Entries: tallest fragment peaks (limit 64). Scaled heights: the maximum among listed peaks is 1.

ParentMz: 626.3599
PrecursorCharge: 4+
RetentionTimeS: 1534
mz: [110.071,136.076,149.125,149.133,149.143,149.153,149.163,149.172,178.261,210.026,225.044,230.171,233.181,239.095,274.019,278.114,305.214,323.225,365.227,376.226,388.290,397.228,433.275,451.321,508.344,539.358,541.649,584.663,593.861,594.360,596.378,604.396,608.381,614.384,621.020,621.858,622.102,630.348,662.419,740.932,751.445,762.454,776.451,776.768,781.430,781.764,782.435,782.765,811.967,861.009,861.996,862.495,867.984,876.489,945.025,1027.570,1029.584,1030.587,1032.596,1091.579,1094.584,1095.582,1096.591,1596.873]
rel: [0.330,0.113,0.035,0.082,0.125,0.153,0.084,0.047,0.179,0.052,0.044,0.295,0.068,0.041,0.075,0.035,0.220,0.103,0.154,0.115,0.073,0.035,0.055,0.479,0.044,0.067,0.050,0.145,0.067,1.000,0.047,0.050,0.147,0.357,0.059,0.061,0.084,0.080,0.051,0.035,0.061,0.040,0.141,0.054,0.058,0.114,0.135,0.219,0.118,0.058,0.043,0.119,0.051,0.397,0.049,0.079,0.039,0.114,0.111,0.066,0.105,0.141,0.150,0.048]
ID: [TMTpro]-RK[TMTpro]WEQSGAAEHYK[TMTpro] (prob. 0.95)
Chemical formula: C94[13C]21H179N25[15N]6O30; Theoretical neutral mass: 2501.3961 Da; Mass error: +5.8 ppm; Backbone bonds with an ion: 6 of 12; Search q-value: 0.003
Matched peaks: imm(H) 110.07, imm(Y) 136.08, whole tag 305.21, y_3^2 376.23, y_1 451.32, b_9^3 541.65, b_10^3 584.66, y_2-18 596.38, y_2 614.38, prec-18^4 621.86, prec-17^4 622.10, b_11^3 630.35, b_7^2 740.93, y_3 751.45, b_8^2 776.45, b_9^2 811.97, b_10-17^2 867.98, b_10^2 876.49, b_11^2 945.03

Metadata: Sample from Mus musculus. Experimental condition: material: heart. Enzymatic digestion was performed using trypsin. Acquired on Orbitrap Fusion Lumos with HCD.